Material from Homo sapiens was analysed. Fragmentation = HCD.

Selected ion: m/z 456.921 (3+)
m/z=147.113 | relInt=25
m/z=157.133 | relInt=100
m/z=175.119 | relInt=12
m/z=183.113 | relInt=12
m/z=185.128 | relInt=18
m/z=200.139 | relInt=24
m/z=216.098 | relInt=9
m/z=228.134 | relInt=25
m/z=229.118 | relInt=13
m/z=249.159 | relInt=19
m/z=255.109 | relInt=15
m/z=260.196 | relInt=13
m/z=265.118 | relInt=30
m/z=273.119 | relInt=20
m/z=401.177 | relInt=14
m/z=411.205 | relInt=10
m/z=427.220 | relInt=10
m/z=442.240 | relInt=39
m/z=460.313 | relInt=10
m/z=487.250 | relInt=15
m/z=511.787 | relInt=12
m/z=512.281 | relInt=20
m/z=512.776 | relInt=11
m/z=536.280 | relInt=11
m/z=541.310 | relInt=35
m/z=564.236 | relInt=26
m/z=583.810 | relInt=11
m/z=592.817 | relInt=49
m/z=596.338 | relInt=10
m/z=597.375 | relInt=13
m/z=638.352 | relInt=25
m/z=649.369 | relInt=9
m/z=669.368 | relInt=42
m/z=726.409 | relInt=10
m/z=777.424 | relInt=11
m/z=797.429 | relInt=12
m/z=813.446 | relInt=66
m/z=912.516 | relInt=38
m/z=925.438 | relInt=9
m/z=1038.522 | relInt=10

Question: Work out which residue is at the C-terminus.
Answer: Lysine, written K.

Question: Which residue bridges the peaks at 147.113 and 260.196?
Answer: Observed difference: 113.083. Matching residue: leucine or isoleucine (L/I). Residue mass: 113.084.

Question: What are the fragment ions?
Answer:
147.113 y1
260.196 y2
460.313 y4
597.375 y5
726.409 y6
813.446 y7
912.516 y8
592.817 y11++
185.128 b2
511.787 y9-H2O++
512.281 y9-NH3++
583.810 y11-H2O++
157.133 a2
200.139 int(QV-CO)
216.098 int(SQ)
228.134 int(QV)
255.109 int(GSQ-H2O)
273.119 int(GSQ)

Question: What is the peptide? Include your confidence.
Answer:
* AIGSQVSEHSIIK (secure)

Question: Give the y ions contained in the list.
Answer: y1, y2, y4, y5, y6, y7, y8 and y11.

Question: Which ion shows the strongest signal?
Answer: m/z 157.133 is identified as a2, representing the first 2 residues (AI), charge 1+, minus CO.